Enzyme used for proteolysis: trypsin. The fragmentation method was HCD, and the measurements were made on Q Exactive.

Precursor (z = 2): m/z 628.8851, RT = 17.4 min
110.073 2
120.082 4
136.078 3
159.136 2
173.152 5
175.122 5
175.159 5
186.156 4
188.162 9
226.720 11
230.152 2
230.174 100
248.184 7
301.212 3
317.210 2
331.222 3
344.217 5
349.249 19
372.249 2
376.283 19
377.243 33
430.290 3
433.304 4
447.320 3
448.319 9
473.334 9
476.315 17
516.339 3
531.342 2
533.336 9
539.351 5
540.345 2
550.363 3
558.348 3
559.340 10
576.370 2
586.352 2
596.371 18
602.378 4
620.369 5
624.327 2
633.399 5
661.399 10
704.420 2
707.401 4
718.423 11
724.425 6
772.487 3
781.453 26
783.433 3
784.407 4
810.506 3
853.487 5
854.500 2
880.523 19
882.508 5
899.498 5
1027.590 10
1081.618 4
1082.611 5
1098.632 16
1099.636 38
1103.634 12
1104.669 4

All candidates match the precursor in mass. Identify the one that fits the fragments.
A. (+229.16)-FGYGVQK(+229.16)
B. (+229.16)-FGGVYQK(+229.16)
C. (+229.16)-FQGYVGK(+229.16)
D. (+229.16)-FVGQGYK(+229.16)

D fits best. Ion types: b and y; matched: 3 for A, 3 for B, 4 for C and 11 for D.

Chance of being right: 0.99
Peak identities: 120.082 (Imm-F), 136.078 (Imm-Y), 230.174 (whole tag), 349.249 (a_1+), 376.283 (y_1+), 377.243 (b_1+), 448.319 (a_2+), 476.315 (b_2+), 533.336 (b_3+), 539.351 (y_2+), 596.371 (y_3+), 620.369 (precursor-NH3++), 633.399 (a_4+), 661.399 (b_4+), 707.401 (y_4-NH3+), 718.423 (b_5+), 724.425 (y_4+), 781.453 (y_5+), 880.523 (y_6+)